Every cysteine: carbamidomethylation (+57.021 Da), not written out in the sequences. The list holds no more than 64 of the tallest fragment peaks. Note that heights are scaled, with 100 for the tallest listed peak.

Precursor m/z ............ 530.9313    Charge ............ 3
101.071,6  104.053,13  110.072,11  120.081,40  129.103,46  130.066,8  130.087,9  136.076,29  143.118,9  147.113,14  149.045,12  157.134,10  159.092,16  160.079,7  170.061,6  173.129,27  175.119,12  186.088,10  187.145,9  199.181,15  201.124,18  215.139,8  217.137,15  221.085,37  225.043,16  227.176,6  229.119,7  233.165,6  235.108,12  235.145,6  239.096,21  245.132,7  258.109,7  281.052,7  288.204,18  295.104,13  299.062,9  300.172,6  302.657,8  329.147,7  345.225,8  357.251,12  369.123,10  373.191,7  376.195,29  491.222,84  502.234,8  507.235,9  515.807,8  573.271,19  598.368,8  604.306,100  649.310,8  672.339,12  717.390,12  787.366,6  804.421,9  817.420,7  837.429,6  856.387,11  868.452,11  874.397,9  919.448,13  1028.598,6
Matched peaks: [(101.071, "imm. Q"), (104.053, "imm. M"), (175.119, "y1"), (217.137, "a2"), (245.132, "b2"), (302.657, "y5^2+"), (329.147, "int QEA"), (373.191, "b3"), (376.195, "y3"), (491.222, "y4"), (502.234, "b4"), (573.271, "b5"), (604.306, "y5"), (672.339, "b6"), (717.390, "y6"), (787.366, "b7"), (804.421, "y7"), (856.387, "b8-H2O"), (874.397, "b8"), (919.448, "y8")]
Putative peptide: MLQEAVDSLLDNSR, probability 0.99
Elemental formula: C65H111N19O25S
Monoisotopic mass: 1589.7719 Da
Share of listed intensity explained: 41%
Cleavages seen: 11 of 13
Precursor neutral mass: 1589.772 Da

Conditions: Recorded for this sample: organism: mouse cecal microbiota; treatment: 100% U-13C glucose labelling; medium: deoxygenated M9 medium with 0.3 g/L sodium thioglycolate; setting: anaerobic incubation. The proteins had been digested by trypsin. Run on Orbitrap Fusion Lumos, fragmented with HCD.